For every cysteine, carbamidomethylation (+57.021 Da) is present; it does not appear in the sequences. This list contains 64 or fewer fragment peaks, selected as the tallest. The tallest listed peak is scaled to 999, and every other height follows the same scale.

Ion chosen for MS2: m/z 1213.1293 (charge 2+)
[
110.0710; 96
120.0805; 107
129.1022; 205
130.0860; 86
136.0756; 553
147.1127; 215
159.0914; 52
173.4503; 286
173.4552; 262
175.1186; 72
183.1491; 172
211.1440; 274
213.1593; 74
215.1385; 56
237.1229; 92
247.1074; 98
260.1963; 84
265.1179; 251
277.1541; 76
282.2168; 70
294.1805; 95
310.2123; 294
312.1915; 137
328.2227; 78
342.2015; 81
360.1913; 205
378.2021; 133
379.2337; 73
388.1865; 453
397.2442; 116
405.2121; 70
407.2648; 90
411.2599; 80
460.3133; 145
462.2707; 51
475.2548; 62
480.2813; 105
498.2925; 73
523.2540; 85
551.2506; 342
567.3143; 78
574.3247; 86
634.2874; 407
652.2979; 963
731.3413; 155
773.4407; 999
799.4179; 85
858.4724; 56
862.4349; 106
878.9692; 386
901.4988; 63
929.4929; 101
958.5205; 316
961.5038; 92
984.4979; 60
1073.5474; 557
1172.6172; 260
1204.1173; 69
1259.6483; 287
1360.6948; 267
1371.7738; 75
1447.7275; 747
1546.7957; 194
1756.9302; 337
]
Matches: {"QYIYTPLVSTSVDGQPSESLLK": 0.99}
PTMs: none
Elemental formula: C109H173N25O37
Calculated mass: 2424.2424 Da
Precursor mass error: +0.7 ppm
Share of listed intensity explained: 80%
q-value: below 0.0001
Neutral mass: 2424.244 Da
Stretches of unproven order: Q1-I3, P6-L7, P16-E18, S19-L20
Ion assignments:
y1-H2O	129.1022
y1-NH3	130.0860
imm. Y	136.0756
y1	147.1127
PL-CO internal	183.1491
PL internal	211.1440
LV internal	213.1593
YT-CO internal	237.1229
YT-H2O internal	247.1074
y2	260.1963
YT internal	265.1179
YI internal	277.1541
TPL-H2O internal	294.1805
PLV internal	310.2123
TPL internal	312.1915
IYT-H2O internal	360.1913
IYT internal	378.2021
b3-NH3	388.1865
PLVS internal	397.2442
b3	405.2121
TPLV internal	411.2599
y4	460.3133
IYTP internal	475.2548
PLVST internal	498.2925
b4-NH3	551.2506
b5-NH3	652.2979
y7	773.4407
b7-NH3	862.4349
y17++	878.9692
y8	901.4988
y18++	929.4929
y9	958.5205
b8-NH3	961.5038
y10	1073.5474
y11	1172.6172
prec-H2O++	1204.1173
y12	1259.6483
y13	1360.6948
y14	1447.7275
y15	1546.7957
y17	1756.9302

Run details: The study's record names Sulfurospirillum multivorans and Sulfurospirillum cavolei NBRC 109482. The sample: material: cells; extract: crude extract, short SDS gel cleanup. Proteins were subjected to digestion with trypsin. Instrument: Orbitrap Fusion, HCD.